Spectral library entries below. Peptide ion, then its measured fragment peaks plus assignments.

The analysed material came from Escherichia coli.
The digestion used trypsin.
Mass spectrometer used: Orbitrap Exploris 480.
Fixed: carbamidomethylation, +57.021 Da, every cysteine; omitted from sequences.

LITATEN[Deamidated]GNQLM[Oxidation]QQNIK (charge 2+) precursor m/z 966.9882
328.222 : 262 [b3+]
374.242 : 228 [y3+]
502.302 : 313 [y4+]
518.215 : 199
562.388 : 200
630.358 : 260 [y5+]
777.388 : 526 [y6+]
783.162 : 255
890.469 : 387 [y7+]
910.540 : 235
1132.563 : 336 [y9+]
1189.609 : 323 [y10+]
1240.620 : 274 [y11-CH4SO+]
1304.622 : 999 [y11+]
1417.658 : 255
1433.665 : 657 [y12+]
1534.715 : 748 [y13+]
Est. probability: 98%

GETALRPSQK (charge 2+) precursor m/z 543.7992
257.161 : 60 [y2-H2O+]
258.143 : 105 [y2-NH3+]
270.109 : 289 [b3-H2O+]
275.173 : 68 [y2+]
288.119 : 352 [b3+]
313.152 : 108 [internal-PSQ]
341.146 : 243 [b4-H2O+]
359.157 : 125 [b4+]
362.203 : 61 [y3+]
370.172 : 77
400.243 : 165 [y7++]
441.245 : 61 [y4-H2O+]
441.765 : 111 [y8-H2O++]
442.256 : 133 [y8-NH3++]
450.768 : 999 [y8++]
459.257 : 447 [y4+]
506.283 : 82 [y9-H2O++]
515.290 : 94 [y9++]
526.282 : 177
534.793 : 552 [precursor-H2O++]
598.332 : 115 [y5-NH3+]
600.348 : 91 [a6+]
615.357 : 409 [y5+]
628.341 : 464 [b6+]
710.432 : 63 [y6-H2O+]
711.416 : 183 [y6-NH3+]
728.440 : 690 [y6+]
754.425 : 124
755.414 : 64
772.433 : 92
782.454 : 173 [y7-NH3+]
784.433 : 72 [a8+]
799.477 : 705 [y7+]
812.426 : 155 [b8+]
882.519 : 88 [y8-H2O+]
883.501 : 194 [y8-NH3+]
900.531 : 911 [y8+]
912.488 : 162 [a9+]
940.485 : 441 [b9+]
958.497 : 166
Est. probability: 99%